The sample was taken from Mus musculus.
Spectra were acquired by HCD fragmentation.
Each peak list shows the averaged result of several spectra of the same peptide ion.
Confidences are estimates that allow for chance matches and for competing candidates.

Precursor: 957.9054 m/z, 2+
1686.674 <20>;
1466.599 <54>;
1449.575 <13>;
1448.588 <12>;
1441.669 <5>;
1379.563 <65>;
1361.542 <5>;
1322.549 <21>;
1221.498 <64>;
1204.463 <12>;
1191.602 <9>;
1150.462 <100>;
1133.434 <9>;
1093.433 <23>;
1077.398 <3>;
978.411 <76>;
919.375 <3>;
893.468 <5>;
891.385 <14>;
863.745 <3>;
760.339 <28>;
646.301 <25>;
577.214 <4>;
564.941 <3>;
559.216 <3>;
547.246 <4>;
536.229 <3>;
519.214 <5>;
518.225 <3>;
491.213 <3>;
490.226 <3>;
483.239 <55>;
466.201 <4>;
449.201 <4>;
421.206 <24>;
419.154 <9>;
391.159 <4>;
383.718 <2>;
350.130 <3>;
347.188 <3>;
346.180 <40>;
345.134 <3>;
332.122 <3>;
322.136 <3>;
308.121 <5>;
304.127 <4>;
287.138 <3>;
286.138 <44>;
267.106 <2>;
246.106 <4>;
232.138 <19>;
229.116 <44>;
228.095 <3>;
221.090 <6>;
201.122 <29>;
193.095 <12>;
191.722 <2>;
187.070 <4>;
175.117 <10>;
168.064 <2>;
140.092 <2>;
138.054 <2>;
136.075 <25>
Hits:
  VEGYSGTAGDSMNYHNGR [99%]
Modified residues: none | Molecular formula: C78H115N25O30S | Bond coverage: 16 of 17 | Organism: Mus musculus | Stretches of unproven order: V1-E2
Interpreted peaks:
1686.674 <20> y16;
1466.599 <54> y14;
1449.575 <13> y14-NH3;
1448.588 <12> y14-H2O;
1441.669 <5> ?;
1379.563 <65> y13;
1361.542 <5> y13-H2O;
1322.549 <21> y12;
1221.498 <64> y11;
1204.463 <12> y11-NH3;
1191.602 <9> ?;
1150.462 <100> y10;
1133.434 <9> y10-NH3;
1093.433 <23> y9;
1077.398 <3> ?;
978.411 <76> y8;
919.375 <3> b10-H2O;
893.468 <5> ?;
891.385 <14> y7;
863.745 <3> ?;
760.339 <28> y6;
646.301 <25> y5;
577.214 <4> ?;
564.941 <3> ?;
559.216 <3> ?;
547.246 <4> ?;
536.229 <3> b5;
519.214 <5> ?;
518.225 <3> b5-H2O;
491.213 <3> ?;
490.226 <3> ?;
483.239 <55> y4;
466.201 <4> ?;
449.201 <4> b4;
421.206 <24> a4;
419.154 <9> ?;
391.159 <4> ?;
383.718 <2> ?;
350.130 <3> int EGY;
347.188 <3> y3 isotope;
346.180 <40> y3;
345.134 <3> int TAGD;
332.122 <3> int EGY-H2O;
322.136 <3> ?;
308.121 <5> int GYS;
304.127 <4> ?;
287.138 <3> int GTAG;
286.138 <44> b3;
267.106 <2> ?;
246.106 <4> int SGT;
232.138 <19> y2;
229.116 <44> b2;
228.095 <3> int SGT-H2O;
221.090 <6> int GY;
201.122 <29> a2;
193.095 <12> int GY-CO;
191.722 <2> ?;
187.070 <4> int EG;
175.117 <10> y1;
168.064 <2> ?;
140.092 <2> ?;
138.054 <2> ?;
136.075 <25> Imm-Y